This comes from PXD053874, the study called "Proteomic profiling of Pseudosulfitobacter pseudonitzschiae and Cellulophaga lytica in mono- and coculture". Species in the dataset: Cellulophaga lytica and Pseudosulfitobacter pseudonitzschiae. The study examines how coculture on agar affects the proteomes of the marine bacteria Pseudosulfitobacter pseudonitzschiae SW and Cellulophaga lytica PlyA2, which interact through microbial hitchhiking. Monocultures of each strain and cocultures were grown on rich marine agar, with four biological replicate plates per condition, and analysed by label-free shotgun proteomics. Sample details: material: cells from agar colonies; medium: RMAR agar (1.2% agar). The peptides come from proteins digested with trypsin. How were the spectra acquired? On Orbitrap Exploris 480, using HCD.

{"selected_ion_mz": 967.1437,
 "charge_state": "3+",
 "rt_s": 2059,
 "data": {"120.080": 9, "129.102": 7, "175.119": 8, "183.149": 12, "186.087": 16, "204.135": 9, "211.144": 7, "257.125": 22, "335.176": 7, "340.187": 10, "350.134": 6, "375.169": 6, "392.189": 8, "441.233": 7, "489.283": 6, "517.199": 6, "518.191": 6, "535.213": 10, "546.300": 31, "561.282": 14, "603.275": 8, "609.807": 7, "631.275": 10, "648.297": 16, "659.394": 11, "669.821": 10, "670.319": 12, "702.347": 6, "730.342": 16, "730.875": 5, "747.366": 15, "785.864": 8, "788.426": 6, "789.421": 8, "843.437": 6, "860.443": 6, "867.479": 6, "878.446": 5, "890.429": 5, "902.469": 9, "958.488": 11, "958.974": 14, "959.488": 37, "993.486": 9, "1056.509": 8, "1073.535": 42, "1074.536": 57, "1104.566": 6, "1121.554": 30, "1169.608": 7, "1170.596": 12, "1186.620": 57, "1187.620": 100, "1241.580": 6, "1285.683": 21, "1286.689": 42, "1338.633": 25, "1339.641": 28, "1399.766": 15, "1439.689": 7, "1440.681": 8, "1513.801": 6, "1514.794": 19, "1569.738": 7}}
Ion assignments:
- 204.135: y2
- 335.176: y3
- 878.446: y8
- 1241.580: y11
- 1338.633: y12
- 669.821: y12++
- 1439.689: y13
- 993.486: b8
- 1121.554: b9
- 561.282: b9++
- 609.807: b10++
- 730.875: b12++
- 129.102: y1-H2O
- 747.366: y7-NH3
- 860.443: y8-H2O
- 1339.641: b23-H2O++
- 340.187: internal PIE
- 441.233: internal PIET
- 120.080: F immonium
- 670.319: y12++ iso1
- 1440.681: y13 iso1
Putative peptide: KHFQTFGFQPIETPSFENSQTLMGK (90%)
Modified residues: none; Molecular formula: C132H195N33O39S; Precursor mass error: +2.8 ppm; Bonds covered: 9 of 24; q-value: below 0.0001; Observed mass: 2898.409 Da
Likely co-fragmented peptide: ANAYDLVLNGNEIGGGSIR/2 at m/z 967.00, with y1 175.119, b2 186.087, b3 257.125, b5 535.213, y6 546.300, b6 648.297, y8 788.426, y9 902.469, y10 959.488, y11 1073.535, y12 1186.620, y13 1285.683, y15 1513.801